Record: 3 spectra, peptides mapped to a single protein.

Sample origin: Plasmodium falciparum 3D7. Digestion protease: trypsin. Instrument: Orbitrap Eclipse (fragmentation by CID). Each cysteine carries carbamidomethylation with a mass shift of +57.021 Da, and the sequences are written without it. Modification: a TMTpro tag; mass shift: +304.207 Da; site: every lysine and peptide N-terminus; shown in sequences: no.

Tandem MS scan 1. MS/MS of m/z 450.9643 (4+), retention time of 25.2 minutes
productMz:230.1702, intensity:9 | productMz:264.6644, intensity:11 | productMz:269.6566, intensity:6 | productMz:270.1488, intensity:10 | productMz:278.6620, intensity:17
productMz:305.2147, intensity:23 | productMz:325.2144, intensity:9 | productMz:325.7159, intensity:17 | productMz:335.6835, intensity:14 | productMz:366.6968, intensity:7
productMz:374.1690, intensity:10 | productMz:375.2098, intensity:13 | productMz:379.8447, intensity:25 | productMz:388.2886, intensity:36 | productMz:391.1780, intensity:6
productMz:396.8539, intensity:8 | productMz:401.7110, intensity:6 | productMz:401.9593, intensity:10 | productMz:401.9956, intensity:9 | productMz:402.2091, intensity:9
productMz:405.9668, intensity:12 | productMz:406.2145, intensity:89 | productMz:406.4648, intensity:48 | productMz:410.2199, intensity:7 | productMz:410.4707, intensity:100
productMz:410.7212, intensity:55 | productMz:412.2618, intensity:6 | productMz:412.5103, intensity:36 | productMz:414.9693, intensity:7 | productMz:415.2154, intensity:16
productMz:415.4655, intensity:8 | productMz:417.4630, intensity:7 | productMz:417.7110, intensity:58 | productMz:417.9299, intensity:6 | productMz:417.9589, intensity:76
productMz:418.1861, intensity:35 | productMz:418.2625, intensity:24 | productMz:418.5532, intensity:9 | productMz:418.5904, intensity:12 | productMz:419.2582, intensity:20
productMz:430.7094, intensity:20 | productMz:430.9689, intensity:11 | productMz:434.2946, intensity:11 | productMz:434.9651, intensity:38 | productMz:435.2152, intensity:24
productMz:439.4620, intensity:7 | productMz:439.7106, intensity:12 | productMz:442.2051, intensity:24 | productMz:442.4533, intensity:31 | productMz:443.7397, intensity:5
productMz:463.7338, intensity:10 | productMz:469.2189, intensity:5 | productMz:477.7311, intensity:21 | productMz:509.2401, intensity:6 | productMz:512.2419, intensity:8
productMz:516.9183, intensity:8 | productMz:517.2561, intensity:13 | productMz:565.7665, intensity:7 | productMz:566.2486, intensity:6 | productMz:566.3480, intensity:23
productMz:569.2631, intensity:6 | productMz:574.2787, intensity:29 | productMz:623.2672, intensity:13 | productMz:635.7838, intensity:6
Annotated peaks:
- y2 +DK, 566.3480
- y6 2+, 566.2486
- y7 2+ +N, 623.2672
- b1 +N, 419.2582
- b2 2+ +H, 278.6620
- b3 2+ +N, 335.6835
- b5 2+ +M[Oxidation]H, 477.7311
- y1-NH3, 434.2946
- y4-H3PO4 2+, 375.2098
- y5-H3PO4 2+, 443.7397
- y6-H3PO4 2+, 517.2561
- y7-H3PO4 2+, 574.2787
- b2-H2O 2+, 269.6566
- b2-NH3 2+, 270.1488
- b5-NH3 2+, 469.2189
- b6-H3PO4 2+, 512.2419
- b7-H3PO4 2+, 569.2631
- parent-CH4SO 4+, 434.9651
- cleaved tag, 305.2147
- parent-CH4SO 4+ isotope, 435.2152
Suggested sequence: NHNM[Oxidation]HS[Phospho]NDK
P(correct): 99%

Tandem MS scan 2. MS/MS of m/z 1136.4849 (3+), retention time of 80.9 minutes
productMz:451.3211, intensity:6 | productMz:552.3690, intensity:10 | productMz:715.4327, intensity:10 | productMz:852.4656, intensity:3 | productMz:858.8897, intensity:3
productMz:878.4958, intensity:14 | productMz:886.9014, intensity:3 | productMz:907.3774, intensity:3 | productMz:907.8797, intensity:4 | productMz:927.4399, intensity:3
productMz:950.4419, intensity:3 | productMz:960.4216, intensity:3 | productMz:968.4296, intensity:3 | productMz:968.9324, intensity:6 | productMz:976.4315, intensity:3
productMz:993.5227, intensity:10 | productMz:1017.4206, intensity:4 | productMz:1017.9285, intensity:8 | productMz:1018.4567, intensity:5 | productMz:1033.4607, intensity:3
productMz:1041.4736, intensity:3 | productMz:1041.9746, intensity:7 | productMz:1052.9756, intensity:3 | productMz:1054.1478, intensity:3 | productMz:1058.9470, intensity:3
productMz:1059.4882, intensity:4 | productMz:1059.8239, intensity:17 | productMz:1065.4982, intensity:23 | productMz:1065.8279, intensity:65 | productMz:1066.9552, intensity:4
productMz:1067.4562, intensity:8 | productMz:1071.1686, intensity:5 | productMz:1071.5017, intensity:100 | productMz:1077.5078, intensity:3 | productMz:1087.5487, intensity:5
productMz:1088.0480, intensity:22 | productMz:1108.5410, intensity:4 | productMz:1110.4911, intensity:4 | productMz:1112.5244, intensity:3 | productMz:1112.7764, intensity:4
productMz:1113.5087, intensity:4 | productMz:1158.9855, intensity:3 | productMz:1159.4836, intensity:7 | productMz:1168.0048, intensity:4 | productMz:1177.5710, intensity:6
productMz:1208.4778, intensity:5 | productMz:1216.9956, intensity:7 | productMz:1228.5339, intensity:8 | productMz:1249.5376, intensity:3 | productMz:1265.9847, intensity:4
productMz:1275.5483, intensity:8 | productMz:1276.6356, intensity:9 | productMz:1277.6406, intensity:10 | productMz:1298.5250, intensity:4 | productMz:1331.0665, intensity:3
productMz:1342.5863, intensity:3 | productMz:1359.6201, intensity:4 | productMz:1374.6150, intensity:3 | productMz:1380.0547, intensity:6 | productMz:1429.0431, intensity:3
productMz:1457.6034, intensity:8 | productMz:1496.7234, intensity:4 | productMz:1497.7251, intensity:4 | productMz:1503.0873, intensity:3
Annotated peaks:
- y1 +K, 451.3211
- y2 +T, 552.3690
- y3 +Y, 715.4327
- y4 +Y, 878.4958
- y5 +D, 993.5227
- y6 +D, 1108.5410
- y7 +S[Phospho], 1275.5483
- y8 +V, 1374.6150
- b6, 950.4419
- b7 +Y, 1113.5087
- b8 +D, 1228.5339
- b9 +N, 1342.5863
- b10 +D, 1457.6034
- b13 2+ +QNN, 907.3774
- b15 2+ +GY, 1017.4206
- b16 2+ +V, 1066.9552
- y7-H3PO4, 1177.5710
- y8-H3PO4, 1276.6356
- y10-H3PO4, 1496.7234
- y15-H3PO4 2+, 1041.4736
- b6-H3PO4, 852.4656
- b10-H3PO4, 1359.6201
- b14-H3PO4 2+, 886.9014
- b15-H3PO4 2+, 968.4296
- b18-H3PO4 2+, 1158.9855
- b13 2+ isotope, 907.8797
- b15-H3PO4 2+ isotope, 968.9324
- b15 2+ isotope, 1017.9285
- y15-H3PO4 2+ isotope, 1041.9746
- b16 2+ isotope, 1067.4562
- b18-H3PO4 2+ isotope, 1159.4836
- y8-H3PO4 isotope, 1277.6406
- y10-H3PO4 isotope, 1497.7251
Suggested sequence: VGS[Phospho]HNAYDNDQNNGYVS[Phospho]DDYYTK
P(correct): 98%

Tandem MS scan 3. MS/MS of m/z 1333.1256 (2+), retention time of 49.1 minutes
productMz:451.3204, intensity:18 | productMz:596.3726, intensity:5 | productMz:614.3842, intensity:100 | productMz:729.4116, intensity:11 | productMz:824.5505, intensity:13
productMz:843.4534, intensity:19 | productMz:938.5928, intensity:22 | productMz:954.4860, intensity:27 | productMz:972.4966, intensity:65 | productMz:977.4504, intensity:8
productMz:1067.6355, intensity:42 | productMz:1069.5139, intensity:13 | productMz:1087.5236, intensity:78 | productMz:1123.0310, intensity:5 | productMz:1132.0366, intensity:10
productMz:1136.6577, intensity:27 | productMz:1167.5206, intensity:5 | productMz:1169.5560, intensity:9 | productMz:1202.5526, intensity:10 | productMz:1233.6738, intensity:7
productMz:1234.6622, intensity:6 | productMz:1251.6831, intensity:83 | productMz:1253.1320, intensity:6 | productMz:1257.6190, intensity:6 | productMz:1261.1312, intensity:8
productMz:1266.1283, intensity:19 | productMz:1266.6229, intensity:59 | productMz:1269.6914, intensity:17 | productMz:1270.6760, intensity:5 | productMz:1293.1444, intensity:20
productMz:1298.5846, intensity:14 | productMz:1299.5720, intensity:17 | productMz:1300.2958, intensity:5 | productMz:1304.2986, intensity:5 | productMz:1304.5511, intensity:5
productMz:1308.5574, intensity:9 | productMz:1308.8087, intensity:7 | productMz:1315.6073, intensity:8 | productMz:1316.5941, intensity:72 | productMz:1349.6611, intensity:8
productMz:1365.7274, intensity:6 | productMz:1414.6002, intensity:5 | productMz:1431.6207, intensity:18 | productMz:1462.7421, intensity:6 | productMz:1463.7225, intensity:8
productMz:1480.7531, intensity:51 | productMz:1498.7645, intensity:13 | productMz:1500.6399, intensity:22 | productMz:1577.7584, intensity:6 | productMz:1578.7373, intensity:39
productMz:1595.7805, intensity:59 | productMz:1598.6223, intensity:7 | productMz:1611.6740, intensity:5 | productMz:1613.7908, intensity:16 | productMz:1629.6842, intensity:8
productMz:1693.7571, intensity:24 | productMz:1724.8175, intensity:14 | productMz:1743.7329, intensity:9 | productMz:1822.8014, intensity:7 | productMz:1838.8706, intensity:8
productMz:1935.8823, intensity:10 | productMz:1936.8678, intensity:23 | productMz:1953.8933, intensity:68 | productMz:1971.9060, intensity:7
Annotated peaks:
- y1 +K, 451.3204
- y2 +Y, 614.3842
- y3 +D, 729.4116
- y4 +N, 843.4534
- y5 +E, 972.4966
- y6 +D, 1087.5236
- y7 +D, 1202.5526
- y8 +N, 1316.5941
- y9 +D, 1431.6207
- y10 +S[Phospho], 1598.6223
- b2 +SK, 824.5505
- b3 +N, 938.5928
- b4 +E, 1067.6355
- b6 +S[Phospho]D, 1349.6611
- b8 +ND, 1578.7373
- b9 +D, 1693.7571
- b10 +E, 1822.8014
- y2-H2O, 596.3726
- y5-H2O, 954.4860
- y6-H2O, 1069.5139
- y8-H2O, 1298.5846
- y8-NH3, 1299.5720
- y9-NH3, 1414.6002
- y10-H3PO4, 1500.6399
- y11-H3PO4, 1629.6842
- y12-H3PO4, 1743.7329
- b5-H3PO4, 1136.6577
- b6-H3PO4, 1251.6831
- b7-H3PO4, 1365.7274
- b8-H3PO4, 1480.7531
- b9-H3PO4, 1595.7805
- b10-H3PO4, 1724.8175
- b11-H3PO4, 1838.8706
- b12-H3PO4, 1953.8933
- b12-H3PO4 2+, 977.4504
Suggested sequence: SKNES[Phospho]DNDDENDYK
P(correct): 99%

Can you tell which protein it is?
Kelch domain-containing protein, putative (PF3D7_1468100, Q8IKF6).